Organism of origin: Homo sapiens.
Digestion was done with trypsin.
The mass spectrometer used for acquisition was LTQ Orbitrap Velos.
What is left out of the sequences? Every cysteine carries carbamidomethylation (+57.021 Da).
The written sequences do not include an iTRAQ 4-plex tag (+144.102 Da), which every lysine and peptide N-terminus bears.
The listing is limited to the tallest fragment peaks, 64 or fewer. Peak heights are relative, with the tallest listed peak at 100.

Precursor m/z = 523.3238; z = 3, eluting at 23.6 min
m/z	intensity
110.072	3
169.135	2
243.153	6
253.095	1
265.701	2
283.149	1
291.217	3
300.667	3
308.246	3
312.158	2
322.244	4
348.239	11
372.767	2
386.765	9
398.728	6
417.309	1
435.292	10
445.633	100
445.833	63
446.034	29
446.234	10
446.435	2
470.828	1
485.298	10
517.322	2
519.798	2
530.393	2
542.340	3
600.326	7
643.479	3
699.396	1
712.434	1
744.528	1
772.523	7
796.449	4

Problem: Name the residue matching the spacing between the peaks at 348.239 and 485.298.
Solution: Gap 137.059: histidine (H), residue mass 137.059.

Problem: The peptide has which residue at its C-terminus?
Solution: Lysine, written K.

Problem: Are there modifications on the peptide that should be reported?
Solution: None to report.

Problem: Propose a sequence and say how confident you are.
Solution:
#1 KLLEPVDHGK	99%

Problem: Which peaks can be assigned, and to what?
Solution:
| m/z | ion |
|---|---|
| 291.217 | y1+ |
| 348.239 | y2+ |
| 485.298 | y3+ |
| 243.153 | y3++ |
| 600.326 | y4+ |
| 300.667 | y4++ |
| 699.396 | y5+ |
| 796.449 | y6+ |
| 398.728 | y6++ |
| 519.798 | y8++ |
| 417.309 | b1+ |
| 530.393 | b2+ |
| 265.701 | b2++ |
| 643.479 | b3+ |
| 322.244 | b3++ |
| 772.523 | b4+ |
| 386.765 | b4++ |
| 435.292 | b5++ |
| 542.340 | b7++ |
| 744.528 | a4+ |
| 517.322 | prec-H2O+++ |
| 312.158 | internal PVD |
| 110.072 | H immonium |

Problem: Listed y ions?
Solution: y1, y2, y3, y4, y5, y6 and y8.

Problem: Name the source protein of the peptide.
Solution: Probable ATP-dependent RNA helicase DDX46 (DDX46, Q7L014), residues 316 to 325.